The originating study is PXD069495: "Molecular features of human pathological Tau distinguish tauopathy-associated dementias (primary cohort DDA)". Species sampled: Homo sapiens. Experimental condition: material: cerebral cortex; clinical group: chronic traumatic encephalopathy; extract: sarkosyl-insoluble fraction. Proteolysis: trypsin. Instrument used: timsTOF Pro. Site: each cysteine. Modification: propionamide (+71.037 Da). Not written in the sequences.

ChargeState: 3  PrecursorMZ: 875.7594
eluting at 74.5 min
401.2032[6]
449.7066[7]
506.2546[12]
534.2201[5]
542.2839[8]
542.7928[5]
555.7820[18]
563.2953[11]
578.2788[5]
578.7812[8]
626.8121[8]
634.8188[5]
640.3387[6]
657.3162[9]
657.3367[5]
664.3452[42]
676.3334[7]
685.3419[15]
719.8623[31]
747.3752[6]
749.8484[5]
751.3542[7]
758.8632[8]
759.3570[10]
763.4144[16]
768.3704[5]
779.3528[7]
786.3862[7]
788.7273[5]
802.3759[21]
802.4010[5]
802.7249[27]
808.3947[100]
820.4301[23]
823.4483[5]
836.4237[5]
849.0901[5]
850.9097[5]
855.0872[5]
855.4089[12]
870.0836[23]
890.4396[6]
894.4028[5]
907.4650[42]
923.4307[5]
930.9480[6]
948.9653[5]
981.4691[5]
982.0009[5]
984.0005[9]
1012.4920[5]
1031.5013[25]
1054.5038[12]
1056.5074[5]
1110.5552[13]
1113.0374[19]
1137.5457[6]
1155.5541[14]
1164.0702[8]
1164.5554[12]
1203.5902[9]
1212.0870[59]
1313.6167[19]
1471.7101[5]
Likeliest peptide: TTPTYGDLNHLVSATM(ox)SGVTTCLR (0.90)
Modifications: oxidation on M16 | Share of listed intensity explained: 56% | Bond coverage: 11 of 23 | Neutral mass: 2624.256 Da | Residues whose order the peaks leave open: P3-T4, G6-V12, S13-A14, T21-R24
Marked peaks: 563.2953 y(4), 664.3452 y(5), 763.4144 y(6), 820.4301 y(7), 907.4650 y(8), 1054.5038 y(9), 1155.5541 y(10), 578.2788 y(10)++, 1313.6167 y(12), 657.3162 y(12)++, 1031.5013 y(19)++, 1113.0374 y(20)++, 1212.0870 y(22)++, 808.3947 y(22)+++, 401.2032 b(4), 786.3862 b(15)++, 981.4691 b(19)++, 890.4396 y(8)-NH3, 1137.5457 y(10)-H2O, 850.9097 b(16)-H2O++, 923.4307 b(18)-NH3++, 870.0836 prec-NH3+++, 534.2201 PTYGD internal